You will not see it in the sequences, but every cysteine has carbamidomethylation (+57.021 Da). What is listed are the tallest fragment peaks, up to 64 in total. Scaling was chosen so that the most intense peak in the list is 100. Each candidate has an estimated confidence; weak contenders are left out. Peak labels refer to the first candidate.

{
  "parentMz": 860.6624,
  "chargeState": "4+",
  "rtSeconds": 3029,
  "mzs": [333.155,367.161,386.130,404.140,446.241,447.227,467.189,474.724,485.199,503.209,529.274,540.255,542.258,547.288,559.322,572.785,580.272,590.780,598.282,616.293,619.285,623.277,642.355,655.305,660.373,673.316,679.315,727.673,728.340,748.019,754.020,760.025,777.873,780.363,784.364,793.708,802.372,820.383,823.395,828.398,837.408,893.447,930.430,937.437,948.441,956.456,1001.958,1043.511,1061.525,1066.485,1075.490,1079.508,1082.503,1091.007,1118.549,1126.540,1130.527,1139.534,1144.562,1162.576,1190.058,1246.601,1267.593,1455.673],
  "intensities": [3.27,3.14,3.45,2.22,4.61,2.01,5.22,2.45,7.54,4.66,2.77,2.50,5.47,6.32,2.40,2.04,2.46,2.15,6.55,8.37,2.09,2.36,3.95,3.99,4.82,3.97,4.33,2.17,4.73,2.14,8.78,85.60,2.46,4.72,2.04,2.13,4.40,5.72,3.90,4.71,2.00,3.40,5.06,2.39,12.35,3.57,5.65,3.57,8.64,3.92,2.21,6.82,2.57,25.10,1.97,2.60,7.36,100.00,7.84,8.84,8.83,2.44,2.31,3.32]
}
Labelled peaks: y4 = 542.258, y5 = 679.315, y6 = 780.363, y7 = 893.447, y7++ = 447.227, y9 = 1079.508, y9++ = 540.255, y10++ = 590.780, y11 = 1267.593, y13 = 1455.673, y13++ = 728.340, y14++ = 777.873, y15++ = 828.398, y17++ = 956.456, y20++ = 1091.007, y20+++ = 727.673, y21++ = 1139.534, y21+++ = 760.025, y22++ = 1190.058, y22+++ = 793.708, y23++ = 1246.601, b5 = 404.140, b6 = 503.209, b7 = 616.293, b8 = 673.316, b9 = 820.383, b10 = 948.441, b11 = 1061.525, b12 = 1162.576, y20-NH3++ = 1082.503, y21-H2O++ = 1130.527, b5-H2O = 386.130, b6-H2O = 485.199, b7-H2O = 598.282, b8-H2O = 655.305, b9-H2O = 802.372, b10-H2O = 930.430, b11-H2O = 1043.511, b12-H2O = 1144.562, internal GFQ = 333.155, internal PPGD = 367.161, internal LGFQ = 446.241, internal PPGDQQ = 623.277
Best match: DGSGSVLGFQLTPPGDQQTVSTSTGEITHHEEK
Certainty: confident
Other candidates: none found
Modified residues: none | Calculated monoisotopic mass: 3438.6175 Da | Precursor error: +0.9 ppm | Intensity explained: 85% | Measured neutral mass: 3438.620 Da | Stretches of unproven order: D1-S5, P14-D16, S21-T22, G25-E26, H30-K33

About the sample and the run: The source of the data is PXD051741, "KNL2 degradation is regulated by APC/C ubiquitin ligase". The sample is from Arabidopsis thaliana. The sample was digested using trypsin. Data were collected on maXis.